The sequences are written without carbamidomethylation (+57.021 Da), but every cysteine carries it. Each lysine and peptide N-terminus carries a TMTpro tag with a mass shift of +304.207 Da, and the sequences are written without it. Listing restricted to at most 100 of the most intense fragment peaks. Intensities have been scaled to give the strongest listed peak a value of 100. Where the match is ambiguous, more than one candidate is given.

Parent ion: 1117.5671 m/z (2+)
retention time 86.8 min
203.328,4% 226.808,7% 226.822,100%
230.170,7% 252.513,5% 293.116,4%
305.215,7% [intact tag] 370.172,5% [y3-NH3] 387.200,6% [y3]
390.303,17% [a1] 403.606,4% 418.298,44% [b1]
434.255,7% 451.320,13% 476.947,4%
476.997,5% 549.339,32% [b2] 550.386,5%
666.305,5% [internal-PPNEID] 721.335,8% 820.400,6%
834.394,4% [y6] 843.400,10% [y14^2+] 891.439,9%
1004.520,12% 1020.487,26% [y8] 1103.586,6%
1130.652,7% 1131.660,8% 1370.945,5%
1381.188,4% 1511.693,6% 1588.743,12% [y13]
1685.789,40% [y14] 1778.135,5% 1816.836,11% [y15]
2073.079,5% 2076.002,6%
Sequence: IMPPNEIDSVWFNPDR (90%)
Calculated mass: 2233.1162 Da; Error: +1.5 ppm; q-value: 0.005; Protein: Putative methyltransferase (Bd1701, Q6MMD4); Residues: 142-157; Species: Bdellovibrio bacteriovorus; Measured neutral mass: 2233.120 Da; Stretches of unproven order: P4-D8, S9-V10, W11-N13, P14-R16
Further peaks fit a co-eluting peptide: EGDDVALVGFGTFAVK, charge 2, m/z 1117.12; its peaks: y1 451.320, y2 550.386, b4 721.335, b5 820.400, b6 891.439, b7 1004.520, b8 1103.586, y8 1130.652

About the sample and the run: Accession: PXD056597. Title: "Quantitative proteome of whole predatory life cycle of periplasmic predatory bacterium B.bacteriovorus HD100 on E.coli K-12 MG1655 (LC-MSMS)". Taxon: Bdellovibrio bacteriovorus HD100. Sample conditions: strain: HD100 and K-12 MG1655; material: cell pellet; genotype: wild type; medium: Ca/HEPES buffer. Digestion: trypsin. MS instrument: Orbitrap Fusion Lumos.